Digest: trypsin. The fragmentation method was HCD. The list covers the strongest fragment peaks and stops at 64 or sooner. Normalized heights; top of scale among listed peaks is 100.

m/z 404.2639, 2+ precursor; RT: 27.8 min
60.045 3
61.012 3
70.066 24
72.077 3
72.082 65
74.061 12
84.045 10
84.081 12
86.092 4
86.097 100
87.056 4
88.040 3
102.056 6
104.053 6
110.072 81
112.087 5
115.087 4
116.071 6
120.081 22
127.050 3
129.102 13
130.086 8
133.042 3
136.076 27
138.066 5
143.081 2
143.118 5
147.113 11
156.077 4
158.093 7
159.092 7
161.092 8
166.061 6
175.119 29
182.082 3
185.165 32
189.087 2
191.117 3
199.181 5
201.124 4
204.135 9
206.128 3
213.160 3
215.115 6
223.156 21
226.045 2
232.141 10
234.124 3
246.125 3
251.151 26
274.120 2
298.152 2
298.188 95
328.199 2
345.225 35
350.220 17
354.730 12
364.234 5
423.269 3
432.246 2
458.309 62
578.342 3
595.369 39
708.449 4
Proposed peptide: VLHLLGR
Probability: 99%
PTMs: none | Molecular formula: C37H66N12O8 | Calculated monoisotopic mass: 806.5127 Da | Mass error: +0.7 ppm | Intensity explained: 71% | Bonds covered: 6 of 6
Fragment ions: 86.097 imm. L/I; 298.188 y5^2; 110.072 imm. H; 72.082 imm. V; 458.309 y4; 595.369 y5; 345.225 y3; 185.165 a2; 175.119 y1; 251.151 int(LH); 223.156 int(LH-CO); 350.220 b3; 354.730 y6^2; 232.141 y2; 158.093 y1-NH3; 215.115 y2-NH3; 112.087 imm. R-NH3; 364.234 int(LHL); 708.449 y6; 578.342 y5-NH3; 213.160 b2; 328.199 y3-NH3